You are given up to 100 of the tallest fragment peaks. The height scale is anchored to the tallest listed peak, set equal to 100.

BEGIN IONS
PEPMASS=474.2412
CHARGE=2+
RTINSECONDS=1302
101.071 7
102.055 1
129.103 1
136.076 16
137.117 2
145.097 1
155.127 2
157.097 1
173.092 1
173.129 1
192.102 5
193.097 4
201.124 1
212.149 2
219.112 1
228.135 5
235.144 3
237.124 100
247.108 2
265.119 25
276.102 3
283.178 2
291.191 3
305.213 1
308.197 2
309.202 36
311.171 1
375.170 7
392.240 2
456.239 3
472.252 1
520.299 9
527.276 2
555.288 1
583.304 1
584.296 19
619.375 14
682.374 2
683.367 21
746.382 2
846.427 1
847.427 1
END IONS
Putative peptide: TYVGAM(+15.99)PGK(+8.01) - near certain, 99%
PTMs: oxidation on M6 and a heavy SILAC label on K9
Chemical formula: C35[13C]6H66N8[15N]2O13S
Precursor error: +0.5 ppm
Share of listed intensity explained: 83%
Protein: Lon protease homolog, mitochondrial (LONP1, P36776)
Residues: 564-572
Observed mass: 946.468 Da
Order taken from the database: none
Ion assignments: 155.13 = y1 | 212.15 = y2 | 309.20 = y3 | 456.24 = y4 | 527.28 = y5 | 584.30 = y6 | 683.37 = y7 | 846.43 = y8 | 265.12 = b2 | 137.12 = y1-H2O | 291.19 = y3-H2O | 392.24 = y4-CH4SO | 520.30 = y6-CH4SO | 247.11 = b2-H2O | 237.12 = a2 | 129.10 = internal VG-CO | 157.10 = internal VG | 228.14 = internal VGA | 276.10 = internal GAM(+15.99) | 375.17 = internal VGAM(+15.99) | 136.08 = immonium Y | 847.43 = y8 13C

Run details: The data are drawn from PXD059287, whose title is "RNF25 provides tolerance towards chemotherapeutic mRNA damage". Organism: Homo sapiens. Experimental condition: strain: HAP1; material: cells; dose: 5 µM; time: 4 hours; extract: diGly (ubiquitin remnant) peptide enrichment. The sample was digested using trypsin. The measurements used Q Exactive Plus as the mass spectrometer and HCD for fragmentation.